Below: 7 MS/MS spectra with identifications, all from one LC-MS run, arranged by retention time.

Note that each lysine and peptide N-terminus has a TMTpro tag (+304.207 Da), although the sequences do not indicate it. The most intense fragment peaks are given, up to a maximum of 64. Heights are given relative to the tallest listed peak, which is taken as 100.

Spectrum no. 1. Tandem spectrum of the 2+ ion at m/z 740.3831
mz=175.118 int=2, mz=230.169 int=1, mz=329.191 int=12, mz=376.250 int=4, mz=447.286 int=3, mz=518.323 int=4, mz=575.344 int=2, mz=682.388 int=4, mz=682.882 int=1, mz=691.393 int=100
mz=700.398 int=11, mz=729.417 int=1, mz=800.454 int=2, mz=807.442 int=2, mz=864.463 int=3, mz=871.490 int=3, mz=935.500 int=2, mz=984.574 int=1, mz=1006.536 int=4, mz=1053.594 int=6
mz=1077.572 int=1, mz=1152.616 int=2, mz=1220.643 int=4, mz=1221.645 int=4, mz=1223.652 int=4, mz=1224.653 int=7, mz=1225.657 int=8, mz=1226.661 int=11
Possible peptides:
  AAAGPGAALS(ph)PGR (99%)
Chemical formula: C54[13C]7H104N17[15N]2O21P; Precursor mass error: -3.4 ppm; Cleavages seen: 10 of 12; Residues the ladder does not order: P5-G6, P11-G12
Fragment assignments: y_1 = 175.118 | y_3 = 329.191 | b_1 = 376.250 | b_2 = 447.286 | b_3 = 518.323 | b_4 = 575.344 | prec-H3PO4(2+) = 691.393 | b_6 = 729.417 | b_7 = 800.454 | y_9-H3PO4 = 807.442 | y_10-H3PO4 = 864.463 | b_8 = 871.490 | y_11-H3PO4 = 935.500 | b_9 = 984.574 | y_12-H3PO4 = 1006.536 | b_10-H3PO4 = 1053.594

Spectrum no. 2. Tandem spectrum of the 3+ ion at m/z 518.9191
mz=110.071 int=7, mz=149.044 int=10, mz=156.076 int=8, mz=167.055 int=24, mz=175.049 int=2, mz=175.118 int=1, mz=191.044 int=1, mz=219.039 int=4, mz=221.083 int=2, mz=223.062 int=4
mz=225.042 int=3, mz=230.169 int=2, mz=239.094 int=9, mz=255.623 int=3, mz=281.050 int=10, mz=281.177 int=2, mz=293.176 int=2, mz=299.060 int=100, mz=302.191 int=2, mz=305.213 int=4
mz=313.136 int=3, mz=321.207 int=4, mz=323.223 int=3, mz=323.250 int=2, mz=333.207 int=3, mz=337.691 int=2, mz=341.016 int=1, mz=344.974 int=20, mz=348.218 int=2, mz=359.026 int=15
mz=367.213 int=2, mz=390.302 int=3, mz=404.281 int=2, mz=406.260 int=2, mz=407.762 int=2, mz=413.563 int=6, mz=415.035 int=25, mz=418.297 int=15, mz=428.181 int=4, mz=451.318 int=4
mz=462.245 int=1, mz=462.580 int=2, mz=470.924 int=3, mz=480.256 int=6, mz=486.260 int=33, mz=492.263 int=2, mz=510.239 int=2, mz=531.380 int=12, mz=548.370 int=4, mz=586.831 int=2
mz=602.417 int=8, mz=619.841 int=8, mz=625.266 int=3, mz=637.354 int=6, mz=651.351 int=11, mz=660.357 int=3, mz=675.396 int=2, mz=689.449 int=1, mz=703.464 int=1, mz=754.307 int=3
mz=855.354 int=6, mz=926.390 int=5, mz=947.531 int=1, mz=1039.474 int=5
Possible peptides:
  ILATEDRS(ph)EH (99%)
Chemical formula: C56[13C]7H105N16[15N]2O25P; Precursor mass error: -3.6 ppm; Cleavages seen: 6 of 9; Residues the ladder does not order: E5-D6, R7-E9
Fragment assignments: imm H = 110.071 | y_1 = 156.076 | y_4-H3PO4(2+) = 255.623 | tag ion = 305.213 | y_5-H3PO4(2+) = 313.136 | a_1 = 390.302 | b_1 = 418.297 | y_7-H3PO4(2+) = 428.181 | prec-H3PO4(3+) = 486.260 | y_4-H3PO4 = 510.239 | b_2 = 531.380 | b_8-H3PO4(2+) = 586.831 | b_3 = 602.417 | y_5-H3PO4 = 625.266 | b_9-H3PO4(2+) = 651.351 | b_4 = 703.464 | y_6-H3PO4 = 754.307 | y_7-H3PO4 = 855.354 | y_8-H3PO4 = 926.390 | b_6 = 947.531 | y_9-H3PO4 = 1039.474

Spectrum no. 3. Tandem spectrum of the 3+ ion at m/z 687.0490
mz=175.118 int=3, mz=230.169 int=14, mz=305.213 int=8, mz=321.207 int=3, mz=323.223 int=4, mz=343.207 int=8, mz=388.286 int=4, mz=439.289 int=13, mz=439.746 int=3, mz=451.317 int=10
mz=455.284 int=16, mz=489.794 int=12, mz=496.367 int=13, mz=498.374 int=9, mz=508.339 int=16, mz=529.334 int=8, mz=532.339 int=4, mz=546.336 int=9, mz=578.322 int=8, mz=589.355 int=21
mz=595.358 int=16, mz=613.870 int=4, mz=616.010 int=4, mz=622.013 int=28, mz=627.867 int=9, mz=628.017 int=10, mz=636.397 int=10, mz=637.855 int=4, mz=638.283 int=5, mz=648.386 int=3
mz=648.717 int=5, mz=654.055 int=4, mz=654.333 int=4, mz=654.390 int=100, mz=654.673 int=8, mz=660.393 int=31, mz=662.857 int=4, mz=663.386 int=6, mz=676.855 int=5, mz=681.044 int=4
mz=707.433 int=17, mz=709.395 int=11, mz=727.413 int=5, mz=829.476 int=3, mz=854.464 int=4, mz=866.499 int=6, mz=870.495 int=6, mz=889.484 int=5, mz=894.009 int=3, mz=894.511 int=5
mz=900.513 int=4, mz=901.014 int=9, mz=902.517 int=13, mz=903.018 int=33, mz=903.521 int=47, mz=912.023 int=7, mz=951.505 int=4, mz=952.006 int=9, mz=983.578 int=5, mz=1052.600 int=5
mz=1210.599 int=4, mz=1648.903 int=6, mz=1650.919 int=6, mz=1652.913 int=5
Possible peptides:
  GKDS(ph)LYAQGK (99%)
Chemical formula: C70[13C]21H151N16[15N]6O28P; Precursor mass error: -3.9 ppm; Cleavages seen: 7 of 9; Residues the ladder does not order: G1-D3
Fragment assignments: tag ion = 305.213 | y_1 = 451.317 | b_3(2+) = 455.284 | b_4-H3PO4(2+) = 489.794 | y_2 = 508.339 | b_5-H3PO4(2+) = 546.336 | b_6-H3PO4(2+) = 627.867 | y_3 = 636.397 | prec-H3PO4(3+) = 654.390 | b_7-H3PO4(2+) = 663.386 | b_6(2+) = 676.855 | prec-H2O(3+) = 681.044 | y_4 = 707.433 | b_8-H3PO4(2+) = 727.413 | y_5 = 870.495 | y_6 = 983.578 | y_7-H3PO4 = 1052.600

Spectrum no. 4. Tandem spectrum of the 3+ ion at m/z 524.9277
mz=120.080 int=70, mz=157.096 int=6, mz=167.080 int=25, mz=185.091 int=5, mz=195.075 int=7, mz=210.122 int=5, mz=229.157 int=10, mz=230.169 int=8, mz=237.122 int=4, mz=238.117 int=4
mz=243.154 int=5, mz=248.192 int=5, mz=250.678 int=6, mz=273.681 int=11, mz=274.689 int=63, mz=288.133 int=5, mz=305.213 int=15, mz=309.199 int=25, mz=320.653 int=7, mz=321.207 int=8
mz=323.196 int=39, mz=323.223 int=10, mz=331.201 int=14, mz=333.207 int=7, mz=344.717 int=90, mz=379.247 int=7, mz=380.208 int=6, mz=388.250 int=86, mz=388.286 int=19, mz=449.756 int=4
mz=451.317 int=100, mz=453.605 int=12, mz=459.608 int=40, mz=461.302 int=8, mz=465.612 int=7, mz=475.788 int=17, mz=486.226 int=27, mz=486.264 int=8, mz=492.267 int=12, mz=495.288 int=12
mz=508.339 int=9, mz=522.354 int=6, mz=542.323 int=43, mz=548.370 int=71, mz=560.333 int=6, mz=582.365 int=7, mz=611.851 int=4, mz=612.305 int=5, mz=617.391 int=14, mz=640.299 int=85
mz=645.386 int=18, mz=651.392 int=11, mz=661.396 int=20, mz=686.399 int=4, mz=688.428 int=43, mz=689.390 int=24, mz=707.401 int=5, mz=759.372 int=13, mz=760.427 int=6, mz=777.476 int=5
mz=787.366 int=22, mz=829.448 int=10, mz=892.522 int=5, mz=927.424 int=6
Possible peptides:
  T(ph)PGFAS(ph)PK (99%)
Chemical formula: C53[13C]14H109N11[15N]4O23P2; Precursor mass error: -2.2 ppm; Cleavages seen: 5 of 7; Residues the ladder does not order: P2-G3, A5-S6
Fragment assignments: imm F = 120.080 | y_2(2+) = 274.689 | tag ion = 305.213 | y_3-H3PO4(2+) = 309.199 | y_4-H3PO4(2+) = 344.717 | y_1 = 451.317 | b_1 = 486.226 | prec-H3PO4(3+) = 492.267 | y_7-H3PO4(2+) = 495.288 | b_3-H3PO4 = 542.323 | y_2 = 548.370 | a_3 = 612.305 | y_3-H3PO4 = 617.391 | b_3 = 640.299 | y_4-H3PO4 = 688.428 | b_4-H3PO4 = 689.390 | a_4 = 759.372 | b_5-H3PO4 = 760.427 | b_4 = 787.366 | y_6-H3PO4 = 892.522 | b_6-H3PO4 = 927.424

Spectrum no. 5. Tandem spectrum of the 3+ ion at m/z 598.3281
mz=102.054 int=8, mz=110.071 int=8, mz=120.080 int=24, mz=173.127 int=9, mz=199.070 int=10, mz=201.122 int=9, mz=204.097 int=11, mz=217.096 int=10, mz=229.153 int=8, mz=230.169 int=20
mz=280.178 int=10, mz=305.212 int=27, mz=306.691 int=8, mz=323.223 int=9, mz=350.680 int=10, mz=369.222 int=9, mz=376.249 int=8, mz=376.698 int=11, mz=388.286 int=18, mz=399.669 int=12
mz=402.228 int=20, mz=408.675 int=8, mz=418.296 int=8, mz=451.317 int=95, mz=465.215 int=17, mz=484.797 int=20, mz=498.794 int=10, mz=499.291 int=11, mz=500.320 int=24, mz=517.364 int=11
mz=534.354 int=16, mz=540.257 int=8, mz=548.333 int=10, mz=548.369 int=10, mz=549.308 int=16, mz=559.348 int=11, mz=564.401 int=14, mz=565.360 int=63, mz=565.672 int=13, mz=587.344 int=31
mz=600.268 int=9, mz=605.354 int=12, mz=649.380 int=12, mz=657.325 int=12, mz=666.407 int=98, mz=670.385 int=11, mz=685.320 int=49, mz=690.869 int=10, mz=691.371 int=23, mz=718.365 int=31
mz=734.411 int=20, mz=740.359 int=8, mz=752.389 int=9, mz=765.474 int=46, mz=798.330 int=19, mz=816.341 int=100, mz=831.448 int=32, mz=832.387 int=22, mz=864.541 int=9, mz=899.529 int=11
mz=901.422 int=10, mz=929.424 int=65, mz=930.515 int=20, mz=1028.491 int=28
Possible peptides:
  T(ph)GGSEIVVTNK (90%)
Chemical formula: C62[13C]14H132N15[15N]4O27P; Precursor mass error: -0.2 ppm; Cleavages seen: 7 of 10; Residues the ladder does not order: T1-G3, S4-E5
Fragment assignments: imm E = 102.054 | internal VT-CO = 173.127 | internal VT = 201.122 | tag ion = 305.212 | y_1 = 451.317 | y_2-NH3 = 548.333 | y_2 = 565.360 | prec-H3PO4(3+) = 565.672 | b_3 = 600.268 | y_3-NH3 = 649.380 | y_3 = 666.407 | b_5-H3PO4 = 718.365 | y_4 = 765.474 | b_5-H2O = 798.330 | b_5 = 816.341 | b_6-H3PO4 = 831.448 | y_5 = 864.541 | b_6 = 929.424 | b_7-H3PO4 = 930.515 | b_7 = 1028.491

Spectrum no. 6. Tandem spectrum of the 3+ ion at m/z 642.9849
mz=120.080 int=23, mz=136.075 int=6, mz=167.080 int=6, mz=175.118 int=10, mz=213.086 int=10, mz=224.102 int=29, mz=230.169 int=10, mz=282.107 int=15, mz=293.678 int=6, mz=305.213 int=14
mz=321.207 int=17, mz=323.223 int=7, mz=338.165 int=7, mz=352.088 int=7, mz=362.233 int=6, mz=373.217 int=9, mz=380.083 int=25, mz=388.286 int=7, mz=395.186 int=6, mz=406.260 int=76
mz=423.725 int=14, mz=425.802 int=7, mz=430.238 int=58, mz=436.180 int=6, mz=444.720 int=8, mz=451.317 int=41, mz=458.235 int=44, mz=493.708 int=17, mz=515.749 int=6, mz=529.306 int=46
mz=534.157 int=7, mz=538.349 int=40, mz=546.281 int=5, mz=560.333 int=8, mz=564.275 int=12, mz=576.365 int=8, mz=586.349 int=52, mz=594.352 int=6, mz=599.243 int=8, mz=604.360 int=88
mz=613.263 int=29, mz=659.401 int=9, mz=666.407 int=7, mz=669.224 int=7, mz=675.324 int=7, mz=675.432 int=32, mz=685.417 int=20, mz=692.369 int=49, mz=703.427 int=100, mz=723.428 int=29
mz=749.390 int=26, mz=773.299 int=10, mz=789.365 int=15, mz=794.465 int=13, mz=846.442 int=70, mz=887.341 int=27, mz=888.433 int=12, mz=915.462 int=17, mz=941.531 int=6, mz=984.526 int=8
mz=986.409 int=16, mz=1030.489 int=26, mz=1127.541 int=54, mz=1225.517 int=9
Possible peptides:
  S(ph)DGENVFAGQSK (90%)
Chemical formula: C67[13C]14H130N17[15N]4O30P; Precursor mass error: -2.7 ppm; Cleavages seen: 8 of 11; Residues the ladder does not order: S1-E4
Fragment assignments: imm F = 120.080 | tag ion = 305.213 | y_1 = 451.317 | y_2 = 538.349 | b_3-H3PO4 = 546.281 | y_3 = 666.407 | b_4-H3PO4 = 675.324 | y_4 = 723.428 | b_4 = 773.299 | b_5-H3PO4 = 789.365 | y_5 = 794.465 | b_5 = 887.341 | b_6-H3PO4 = 888.433 | y_6 = 941.531 | b_6 = 986.409

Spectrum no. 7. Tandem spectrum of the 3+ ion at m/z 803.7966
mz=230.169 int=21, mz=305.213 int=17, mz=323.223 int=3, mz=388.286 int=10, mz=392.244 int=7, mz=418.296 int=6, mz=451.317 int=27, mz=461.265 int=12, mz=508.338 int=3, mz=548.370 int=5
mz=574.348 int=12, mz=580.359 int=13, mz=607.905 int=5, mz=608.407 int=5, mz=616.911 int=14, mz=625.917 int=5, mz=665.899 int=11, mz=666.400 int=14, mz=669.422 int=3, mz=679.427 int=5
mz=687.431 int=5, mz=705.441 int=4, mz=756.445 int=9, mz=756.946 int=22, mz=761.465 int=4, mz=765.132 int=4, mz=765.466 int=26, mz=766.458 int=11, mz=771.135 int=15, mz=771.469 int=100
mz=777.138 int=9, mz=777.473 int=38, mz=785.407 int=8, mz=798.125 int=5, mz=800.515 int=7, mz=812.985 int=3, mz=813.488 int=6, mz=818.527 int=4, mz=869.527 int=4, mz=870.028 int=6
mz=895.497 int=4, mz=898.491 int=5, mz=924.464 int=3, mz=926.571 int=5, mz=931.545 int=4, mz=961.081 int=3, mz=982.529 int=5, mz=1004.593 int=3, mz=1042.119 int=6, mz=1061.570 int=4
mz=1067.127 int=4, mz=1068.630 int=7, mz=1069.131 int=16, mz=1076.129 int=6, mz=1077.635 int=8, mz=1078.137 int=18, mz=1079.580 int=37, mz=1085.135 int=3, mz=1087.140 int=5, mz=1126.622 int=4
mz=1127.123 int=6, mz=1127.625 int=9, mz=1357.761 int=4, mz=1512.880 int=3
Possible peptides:
  SS(ph)ILIKPSESVEK (95%)
Chemical formula: C86[13C]21H185N18[15N]6O34P; Precursor mass error: -2.9 ppm; Cleavages seen: 11 of 12; Residues the ladder does not order: S2-I3
Fragment assignments: tag ion = 305.213 | b_1 = 392.244 | y_1 = 451.317 | b_2-H3PO4 = 461.265 | b_3-H3PO4 = 574.348 | y_2 = 580.359 | b_6-H3PO4(2+) = 616.911 | b_6(2+) = 665.899 | b_6(2+) isotope = 666.400 | y_3 = 679.427 | b_4-H3PO4 = 687.431 | y_8(2+) = 756.445 | y_4 = 766.458 | prec-H3PO4(3+) = 771.135 | b_4 = 785.407 | prec-NH3(3+) = 798.125 | b_5-H3PO4 = 800.515 | y_9(2+) = 812.985 | y_9(2+) isotope = 813.488 | y_10(2+) = 869.527 | y_10(2+) isotope = 870.028 | y_5 = 895.497 | b_5 = 898.491 | y_6 = 982.529 | y_7-H2O = 1061.570 | y_7 = 1079.580

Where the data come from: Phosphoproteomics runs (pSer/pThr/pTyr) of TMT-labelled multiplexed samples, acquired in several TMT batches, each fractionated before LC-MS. Conditions of this sample: fraction: 5. The sample was digested using trypsin. The experiment used HCD for fragmentation.